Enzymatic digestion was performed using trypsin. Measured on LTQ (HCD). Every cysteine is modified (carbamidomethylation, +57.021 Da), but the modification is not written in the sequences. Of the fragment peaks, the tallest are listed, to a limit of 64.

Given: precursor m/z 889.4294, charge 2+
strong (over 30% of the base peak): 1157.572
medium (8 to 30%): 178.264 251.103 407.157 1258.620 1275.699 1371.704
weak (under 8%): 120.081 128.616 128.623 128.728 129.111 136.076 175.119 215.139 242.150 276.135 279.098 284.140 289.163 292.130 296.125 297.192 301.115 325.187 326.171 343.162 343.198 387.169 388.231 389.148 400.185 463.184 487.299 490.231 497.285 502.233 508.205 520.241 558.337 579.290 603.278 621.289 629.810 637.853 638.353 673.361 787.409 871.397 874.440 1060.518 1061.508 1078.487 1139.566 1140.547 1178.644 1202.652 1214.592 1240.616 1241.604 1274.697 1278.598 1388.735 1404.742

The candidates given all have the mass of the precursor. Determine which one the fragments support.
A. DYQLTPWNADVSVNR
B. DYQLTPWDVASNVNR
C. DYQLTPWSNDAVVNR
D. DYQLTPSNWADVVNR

Final answer: C, DYQLTPWSNDAVVNR.

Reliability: 0.99
Assigned peaks:
mz,ion
136.08,Imm-Y
175.12,y1
215.14,LT internal
242.15,QL internal
251.10,a2
279.10,b2
284.14,PW internal
289.16,y2
292.13,YQ internal
301.12,NDA internal
325.19,QLT-H2O internal
343.20,QLT internal
388.23,y3
389.15,b3-H2O
400.19,NDAV internal
407.16,b3
487.30,y4
502.23,b4-H2O
520.24,b4
558.34,y5
579.29,y10^2+
603.28,b5-H2O
621.29,b5
629.81,y11^2+
673.36,y6
787.41,y7
874.44,y8
1060.52,y9
1139.57,y10-H2O
1140.55,y10-NH3
1157.57,y10
1240.62,y11-H2O
1241.60,y11-NH3
1258.62,y11
1371.70,y12